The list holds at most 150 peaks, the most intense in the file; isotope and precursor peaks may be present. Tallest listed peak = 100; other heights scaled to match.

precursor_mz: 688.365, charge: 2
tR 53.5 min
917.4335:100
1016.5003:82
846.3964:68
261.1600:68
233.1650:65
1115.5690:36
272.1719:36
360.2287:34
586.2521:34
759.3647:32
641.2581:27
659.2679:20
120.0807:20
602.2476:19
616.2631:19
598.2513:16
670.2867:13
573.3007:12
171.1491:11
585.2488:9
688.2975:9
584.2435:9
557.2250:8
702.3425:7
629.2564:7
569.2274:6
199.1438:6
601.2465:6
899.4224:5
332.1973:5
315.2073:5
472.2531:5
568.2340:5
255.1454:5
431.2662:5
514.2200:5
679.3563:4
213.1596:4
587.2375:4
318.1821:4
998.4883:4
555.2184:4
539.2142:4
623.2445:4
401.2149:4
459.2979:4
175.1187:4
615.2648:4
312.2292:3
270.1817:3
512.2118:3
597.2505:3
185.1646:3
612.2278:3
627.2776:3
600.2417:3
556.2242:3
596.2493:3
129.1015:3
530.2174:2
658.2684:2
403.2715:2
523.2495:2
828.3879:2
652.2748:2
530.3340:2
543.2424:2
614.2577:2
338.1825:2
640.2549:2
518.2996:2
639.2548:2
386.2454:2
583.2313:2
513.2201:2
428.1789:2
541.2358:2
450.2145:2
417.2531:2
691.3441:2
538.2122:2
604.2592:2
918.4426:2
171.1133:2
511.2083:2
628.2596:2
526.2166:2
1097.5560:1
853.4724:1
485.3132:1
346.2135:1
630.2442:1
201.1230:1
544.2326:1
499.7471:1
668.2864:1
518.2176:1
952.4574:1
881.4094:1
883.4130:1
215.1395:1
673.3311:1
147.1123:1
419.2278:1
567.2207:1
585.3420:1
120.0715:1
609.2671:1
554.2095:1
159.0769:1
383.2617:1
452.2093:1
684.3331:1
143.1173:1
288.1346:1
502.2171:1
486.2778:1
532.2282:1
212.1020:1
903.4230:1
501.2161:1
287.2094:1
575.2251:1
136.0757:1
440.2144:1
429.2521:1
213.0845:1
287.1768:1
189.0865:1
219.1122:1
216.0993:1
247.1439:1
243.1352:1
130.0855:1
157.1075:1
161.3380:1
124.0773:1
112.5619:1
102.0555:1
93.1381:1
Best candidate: FLVVASGETAEPR
Assignment confidence: firm
Modified residues: none; Chemical formula: C61H98N16O20; Theoretical neutral mass: 1374.7143 Da; Explained intensity: 64%; Cleavages seen: 11 of 12; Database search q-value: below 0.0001; Protein: indole-3-pyruvate monooxygenase (KIW84_031067, A0A9D5AZU3); Organism: Pisum sativum; Precursor neutral mass: 1374.715 Da
Ions assigned:
| m/z | ion |
|---|---|
| 917.43 | y9 |
| 1016.50 | y10 |
| 846.40 | y8 |
| 261.16 | b2 |
| 233.17 | a2 |
| 1115.57 | y11 |
| 272.17 | y2 |
| 360.23 | b3 |
| 759.36 | y7 |
| 120.08 | imm F |
| 573.30 | y5 |
| 171.15 | int. VV-CO |
| 702.34 | y6 |
| 199.14 | int. VV |
| 899.42 | y9-H2O |
| 472.25 | y4 |
| 255.15 | y2-NH3 |
| 679.36 | prec-H2O 2+ |
| 213.16 | int. LV |
| 998.49 | y10-H2O |
| 401.21 | y3 |
| 459.30 | b4 |
| 175.12 | y1 |
| 312.23 | int. LVV |
| 270.18 | int. VVA |
| 185.16 | int. LV-CO |
| 828.39 | y8-H2O |
| 530.33 | b5 |
| 450.21 | y9-H2O 2+ |
| 918.44 | y9 isotope |
| 171.11 | int. VA |
| 1097.56 | y11-H2O |
| 499.75 | y10-H2O 2+ |
| 159.08 | int. AS |
| 684.33 | y6-H2O |
| 143.12 | int. VA-CO |
| 216.10 | int. ASG |
| 157.11 | y1-H2O |
| 102.06 | imm E |

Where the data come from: The sample analysed here came from Lathyrus oleraceus. Recorded for this sample: material: chloroplast membrane fraction; extract: sucrose gradient membrane fraction, in-gel tryptic digest. Enzymatic digestion was performed using trypsin. Spectra were acquired on Orbitrap Eclipse.